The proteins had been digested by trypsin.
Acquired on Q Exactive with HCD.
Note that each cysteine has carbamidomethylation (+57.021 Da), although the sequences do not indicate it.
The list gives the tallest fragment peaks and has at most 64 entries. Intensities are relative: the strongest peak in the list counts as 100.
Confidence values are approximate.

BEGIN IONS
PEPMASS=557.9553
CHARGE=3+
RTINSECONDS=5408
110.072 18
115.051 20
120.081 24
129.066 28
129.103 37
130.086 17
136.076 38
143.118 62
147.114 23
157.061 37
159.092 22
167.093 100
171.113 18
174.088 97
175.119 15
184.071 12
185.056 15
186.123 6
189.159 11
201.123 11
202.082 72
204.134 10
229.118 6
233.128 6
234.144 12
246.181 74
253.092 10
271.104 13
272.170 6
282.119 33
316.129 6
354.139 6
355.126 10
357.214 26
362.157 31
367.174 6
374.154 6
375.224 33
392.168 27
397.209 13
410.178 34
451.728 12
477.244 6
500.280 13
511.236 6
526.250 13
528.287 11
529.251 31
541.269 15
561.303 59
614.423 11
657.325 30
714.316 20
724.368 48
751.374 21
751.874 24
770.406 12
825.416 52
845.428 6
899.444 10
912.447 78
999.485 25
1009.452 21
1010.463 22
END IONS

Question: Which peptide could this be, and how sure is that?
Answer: GLSAHAHVELPYYSK [99%]

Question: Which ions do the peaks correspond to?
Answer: 110.072 [imm(H)], 129.103 [y(1)-H2O], 130.086 [y(1)-NH3], 136.076 [imm(Y)], 143.118 [a(2)], 147.114 [y(1)], 171.113 [b(2)], 234.144 [y(2)], 397.209 [y(3)], 451.728 [b(9)(2+)], 657.325 [y(5)], 751.374 [y(13)(2+)], 751.874 [y(13)(2+) iso1], 770.406 [y(6)], 899.444 [y(7)]

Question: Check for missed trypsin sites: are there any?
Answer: Zero.